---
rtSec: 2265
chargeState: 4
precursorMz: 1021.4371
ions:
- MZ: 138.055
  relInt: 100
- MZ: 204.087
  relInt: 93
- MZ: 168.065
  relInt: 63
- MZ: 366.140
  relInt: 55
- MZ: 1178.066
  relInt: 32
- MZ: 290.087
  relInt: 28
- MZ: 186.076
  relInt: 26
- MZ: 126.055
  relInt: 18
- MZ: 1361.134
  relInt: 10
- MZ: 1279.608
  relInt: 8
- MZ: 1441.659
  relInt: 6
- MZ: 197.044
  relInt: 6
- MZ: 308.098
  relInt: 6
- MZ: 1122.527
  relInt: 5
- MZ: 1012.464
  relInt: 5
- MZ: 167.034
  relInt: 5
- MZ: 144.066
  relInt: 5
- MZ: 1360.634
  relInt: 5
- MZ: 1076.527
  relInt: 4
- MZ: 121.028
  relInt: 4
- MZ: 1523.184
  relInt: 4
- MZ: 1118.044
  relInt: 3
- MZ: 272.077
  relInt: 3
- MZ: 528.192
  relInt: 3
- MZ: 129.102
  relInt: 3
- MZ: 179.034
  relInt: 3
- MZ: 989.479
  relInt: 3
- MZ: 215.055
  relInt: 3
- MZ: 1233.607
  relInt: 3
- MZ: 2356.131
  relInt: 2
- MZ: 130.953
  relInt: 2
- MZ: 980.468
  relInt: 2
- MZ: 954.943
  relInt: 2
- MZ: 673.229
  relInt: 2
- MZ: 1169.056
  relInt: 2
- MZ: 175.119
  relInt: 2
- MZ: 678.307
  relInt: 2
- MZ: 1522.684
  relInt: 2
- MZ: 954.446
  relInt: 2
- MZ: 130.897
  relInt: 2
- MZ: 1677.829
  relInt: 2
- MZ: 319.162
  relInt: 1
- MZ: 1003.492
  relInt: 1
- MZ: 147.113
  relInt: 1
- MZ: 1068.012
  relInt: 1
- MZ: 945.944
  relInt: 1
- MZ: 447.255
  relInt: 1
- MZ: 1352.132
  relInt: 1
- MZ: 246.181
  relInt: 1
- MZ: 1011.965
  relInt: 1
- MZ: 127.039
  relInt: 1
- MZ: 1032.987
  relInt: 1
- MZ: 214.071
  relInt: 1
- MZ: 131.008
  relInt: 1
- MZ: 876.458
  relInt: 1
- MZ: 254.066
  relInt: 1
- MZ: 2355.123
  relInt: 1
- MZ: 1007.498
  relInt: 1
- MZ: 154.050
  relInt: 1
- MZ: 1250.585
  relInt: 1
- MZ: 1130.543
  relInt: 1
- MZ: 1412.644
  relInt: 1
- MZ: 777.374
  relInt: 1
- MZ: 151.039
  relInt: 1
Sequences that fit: {"YKGTAGNALMDGASQLVGEN[Glycan:HexNAc4Hex5NeuGc1]R isolated at M+1": 0.90}
Mods: an N-glycan of composition HexNAc4Hex5NeuGc1 on N20
Chemical formula: C162H265N33O86S
Matched intensity: 83%
Source protein: Fibrinogen beta chain (Fgb, Q8K0E8)
Residues: 365-385
Protein's organism: Mus musculus
Order not shown by the fragments: Y1-L9, G12-A13, S14-V17, G18-N20
Peak annotations: 138.055 [HexNAc fragment] | 204.087 [HexNAc] | 168.065 [HexNAc-2H2O] | 366.140 [HexHexNAc] | 1178.066 [Y1++] | 290.087 [NeuGc-H2O] | 186.076 [HexNAc-H2O] | 1361.134 [Y3++ isotope] | 1279.608 [Y2++] | 1441.659 [Y4++] | 308.098 [NeuGc] | 1122.527 [b11] | 144.066 [HexNAc fragment] | 1360.634 [Y3++] | 1076.527 [Y0++] | 1523.184 [Y5++ isotope] | 528.192 [Hex2HexNAc] | 989.479 [b20++] | 2356.131 [Y1 isotope] | 980.468 [b20-H2O++] | 175.119 [y1] | 1522.684 [Y5++] | 1677.829 [b17] | 876.458 [b9] | 2355.123 [Y1] | 1007.498 [b10] | 1250.585 [b13]

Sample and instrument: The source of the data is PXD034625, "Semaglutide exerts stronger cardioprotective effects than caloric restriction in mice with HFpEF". Taxon: Mus musculus. The sample: material: blood plasma. The enzyme used for digestion was trypsin. MS/MS fragmentation: HCD.